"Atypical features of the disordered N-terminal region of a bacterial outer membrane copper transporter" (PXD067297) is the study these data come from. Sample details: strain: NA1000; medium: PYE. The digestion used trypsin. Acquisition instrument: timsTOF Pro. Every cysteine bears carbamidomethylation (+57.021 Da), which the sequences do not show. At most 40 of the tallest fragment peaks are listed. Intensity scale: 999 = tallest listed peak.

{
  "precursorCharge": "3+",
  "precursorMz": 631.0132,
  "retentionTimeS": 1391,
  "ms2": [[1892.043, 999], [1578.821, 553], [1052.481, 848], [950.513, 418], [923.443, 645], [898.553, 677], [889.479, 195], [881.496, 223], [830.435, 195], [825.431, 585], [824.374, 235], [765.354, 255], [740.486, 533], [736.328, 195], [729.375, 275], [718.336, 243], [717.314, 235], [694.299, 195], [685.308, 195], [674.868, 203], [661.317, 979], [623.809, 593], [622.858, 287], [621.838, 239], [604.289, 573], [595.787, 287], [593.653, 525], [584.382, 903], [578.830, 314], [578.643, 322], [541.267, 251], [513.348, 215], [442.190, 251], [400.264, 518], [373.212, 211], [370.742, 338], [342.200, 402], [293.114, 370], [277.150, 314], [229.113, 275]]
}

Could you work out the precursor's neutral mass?
It is 1890.018 Da, since (m/z − 1.00728) × 3 gives that value.

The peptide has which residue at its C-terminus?
Arginine, i.e. R.

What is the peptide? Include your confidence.
LKAETADTYSAGVAIKPR
Match confidence: 99%

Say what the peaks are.
370.742 = y7^2, 400.264 = y3, 513.348 = y4, 584.382 = y5, 595.787 = b12-H2O^2, 674.868 = y13^2, 729.375 = b7, 740.486 = y7, 825.431 = y16^2, 830.435 = b8, 889.479 = y17^2, 898.553 = y9, 1578.821 = y15

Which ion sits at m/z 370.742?
Assignment for m/z 370.742: y7^2, i.e. the last 7 residues (GVAIKPR), charge 2+.

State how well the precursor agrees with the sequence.
The mass error is -1.7 ppm, as the calculated m/z is 631.0143.

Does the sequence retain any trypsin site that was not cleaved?
The enzyme failed to cut after K2, giving a count of 1.